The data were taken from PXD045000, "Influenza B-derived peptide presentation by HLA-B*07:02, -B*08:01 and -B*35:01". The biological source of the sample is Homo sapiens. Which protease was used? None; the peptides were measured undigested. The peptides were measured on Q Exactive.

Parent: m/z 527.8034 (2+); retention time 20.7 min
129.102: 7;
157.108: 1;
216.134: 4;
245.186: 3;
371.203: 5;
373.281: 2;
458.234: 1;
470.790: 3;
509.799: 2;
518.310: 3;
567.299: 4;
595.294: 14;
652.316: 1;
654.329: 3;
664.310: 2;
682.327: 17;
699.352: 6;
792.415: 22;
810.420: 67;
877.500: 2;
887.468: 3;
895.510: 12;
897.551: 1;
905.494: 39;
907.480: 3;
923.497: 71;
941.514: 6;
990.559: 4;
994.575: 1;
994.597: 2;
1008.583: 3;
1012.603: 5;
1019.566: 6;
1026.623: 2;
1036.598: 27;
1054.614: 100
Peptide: RVDSHSKIL
Conf.: 99%
Theoretical neutral mass: 1053.5931 Da
Share of listed intensity explained: 58%
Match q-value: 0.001
From protein: COP9 signalosome complex subunit 1 (GPS1, Q13098)
Protein positions: 416-424
Species: Homo sapiens
Measured neutral mass: 1053.592 Da
Residues the ladder does not order: R1-D3
Assignments: 216.134 int(SK), 245.186 y2, 371.203 b3, 373.281 y3, 458.234 b4, 567.299 a5, 595.294 b5, 654.329 a6, 664.310 b6-H2O, 682.327 b6, 792.415 b7-H2O, 810.420 b7, 895.510 a8, 905.494 b8-H2O, 923.497 b8